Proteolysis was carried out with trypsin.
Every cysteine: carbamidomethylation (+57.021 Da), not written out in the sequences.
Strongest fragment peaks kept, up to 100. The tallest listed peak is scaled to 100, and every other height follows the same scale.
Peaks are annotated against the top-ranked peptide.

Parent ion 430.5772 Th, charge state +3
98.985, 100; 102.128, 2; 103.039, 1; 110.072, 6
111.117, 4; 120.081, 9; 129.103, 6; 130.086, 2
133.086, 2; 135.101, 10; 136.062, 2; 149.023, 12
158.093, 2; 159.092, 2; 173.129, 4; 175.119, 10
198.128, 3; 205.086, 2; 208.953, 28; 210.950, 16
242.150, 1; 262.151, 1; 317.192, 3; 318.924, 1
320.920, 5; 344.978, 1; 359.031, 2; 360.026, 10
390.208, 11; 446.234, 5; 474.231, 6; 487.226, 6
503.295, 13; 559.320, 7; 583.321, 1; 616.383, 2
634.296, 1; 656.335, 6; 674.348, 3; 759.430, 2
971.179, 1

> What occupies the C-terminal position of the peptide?
That is arginine (R).

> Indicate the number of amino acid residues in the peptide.
The peptide is 11 residues long.

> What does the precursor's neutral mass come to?
Result 1288.710 Da; calc: (m/z − 1.00728) × 3.

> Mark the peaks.
175.119 -> y1 +R, 262.151 -> y2 +S, 390.208 -> y3 +Q, 503.295 -> y4 +L, 616.383 -> y5 +L, 474.231 -> b4, 674.348 -> b6 +LS, 158.093 -> y1-NH3, 656.335 -> b6-H2O, 446.234 -> a4

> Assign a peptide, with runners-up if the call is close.
SRETLSLLQSR
Estimated probability: 99%